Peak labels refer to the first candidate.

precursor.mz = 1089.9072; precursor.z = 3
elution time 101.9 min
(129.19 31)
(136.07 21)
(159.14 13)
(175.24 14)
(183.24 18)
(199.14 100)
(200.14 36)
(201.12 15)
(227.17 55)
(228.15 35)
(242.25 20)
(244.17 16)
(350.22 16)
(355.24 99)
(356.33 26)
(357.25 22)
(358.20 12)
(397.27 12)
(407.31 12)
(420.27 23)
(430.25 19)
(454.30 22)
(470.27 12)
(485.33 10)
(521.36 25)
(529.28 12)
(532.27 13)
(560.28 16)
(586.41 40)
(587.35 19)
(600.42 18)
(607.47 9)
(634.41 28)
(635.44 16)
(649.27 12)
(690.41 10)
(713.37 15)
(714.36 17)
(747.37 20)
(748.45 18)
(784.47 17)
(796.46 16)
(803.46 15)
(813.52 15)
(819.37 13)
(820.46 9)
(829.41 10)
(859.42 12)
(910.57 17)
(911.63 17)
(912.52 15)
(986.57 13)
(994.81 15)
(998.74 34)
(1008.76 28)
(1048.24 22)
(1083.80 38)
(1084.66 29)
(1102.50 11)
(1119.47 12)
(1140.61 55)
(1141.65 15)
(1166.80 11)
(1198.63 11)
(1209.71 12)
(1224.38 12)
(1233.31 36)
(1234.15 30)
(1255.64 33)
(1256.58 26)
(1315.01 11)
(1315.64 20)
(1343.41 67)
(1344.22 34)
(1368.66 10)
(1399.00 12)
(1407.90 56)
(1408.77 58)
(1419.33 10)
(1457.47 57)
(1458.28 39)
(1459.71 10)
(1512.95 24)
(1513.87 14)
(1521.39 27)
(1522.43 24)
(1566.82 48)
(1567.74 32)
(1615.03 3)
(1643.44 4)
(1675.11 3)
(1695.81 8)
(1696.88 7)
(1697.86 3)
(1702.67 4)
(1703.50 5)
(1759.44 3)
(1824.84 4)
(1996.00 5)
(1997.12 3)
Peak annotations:
420.27 → y4
521.36 → y5
634.41 → y6
747.37 → y7
910.57 → y8
1140.61 → y10
1255.64 → y11
1368.66 → y12
1566.82 → y14
1695.81 → y15
1996.00 → y18
998.74 → y18²⁺
1048.24 → y19²⁺
1083.80 → y20²⁺
1233.31 → y22²⁺
1315.01 → y23²⁺
1343.41 → y24²⁺
1407.90 → y25²⁺
1457.47 → y26²⁺
1521.39 → y27²⁺
227.17 → b2
355.24 → b3
454.30 → b4
803.46 → b7
1102.50 → b9
129.19 → y1-H2O
1224.38 → y22-H2O²⁺
199.14 → a2
1459.71 → b26-NH3²⁺ or b26-H2O²⁺
136.07 → imm(Y)
159.14 → imm(W)
356.33 → b3 M+1
1141.65 → y10 M+1
1256.58 → y11 M+1
1567.74 → y14 M+1
1696.88 → y15 M+1
1997.12 → y18 M+1
Interpretation: LIQVEGYWIAVGDKEPTIDETYILTSSVK (near certain, 99%)
Elemental formula: C150H235N33O48 | Cleavages seen: 19 of 28 | Protein match: Midasin (MDN1, Q9NU22) | Species: Homo sapiens | Measured neutral mass: 3266.700 Da

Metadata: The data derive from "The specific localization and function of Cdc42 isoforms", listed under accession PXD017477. The material is from Homo sapiens. The sample: strain: HEK; material: cell lysate; extract: GFP-Trap immunoprecipitation, on-bead trypsin/LysC digest; time: 2 days after transfection. The protease here was trypsin. Instrument and fragmentation method: Orbitrap Fusion, HCD. Fragment m/z values are accurate only to about 0.5.